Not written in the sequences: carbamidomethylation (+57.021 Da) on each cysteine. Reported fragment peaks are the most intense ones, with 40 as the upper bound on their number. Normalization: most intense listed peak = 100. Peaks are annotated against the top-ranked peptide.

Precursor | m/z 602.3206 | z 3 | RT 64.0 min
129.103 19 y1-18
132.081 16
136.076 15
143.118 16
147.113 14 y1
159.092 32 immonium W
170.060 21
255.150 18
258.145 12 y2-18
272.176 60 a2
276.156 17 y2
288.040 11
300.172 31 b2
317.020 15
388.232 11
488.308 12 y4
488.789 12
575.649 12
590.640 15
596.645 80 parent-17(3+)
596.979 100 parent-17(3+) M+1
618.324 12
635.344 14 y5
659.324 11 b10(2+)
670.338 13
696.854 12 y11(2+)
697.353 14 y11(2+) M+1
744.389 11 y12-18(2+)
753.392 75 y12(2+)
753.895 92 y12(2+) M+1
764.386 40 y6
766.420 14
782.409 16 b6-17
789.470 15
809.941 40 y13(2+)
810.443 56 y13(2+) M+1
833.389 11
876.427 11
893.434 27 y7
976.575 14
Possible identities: {"WLIKEELEEM(+15.99)LVEK": "very high"}
Mods: oxidation on M10; Monoisotopic mass: 1803.9328 Da; Precursor error: +3.9 ppm; Bond coverage: 9 of 13; Neutral mass: 1803.940 Da; Stretches of unproven order: K4-L7, L11-V12

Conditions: Origin (species): Homo sapiens. Protein digestion was performed with trypsin. The data were collected using HCD fragmentation.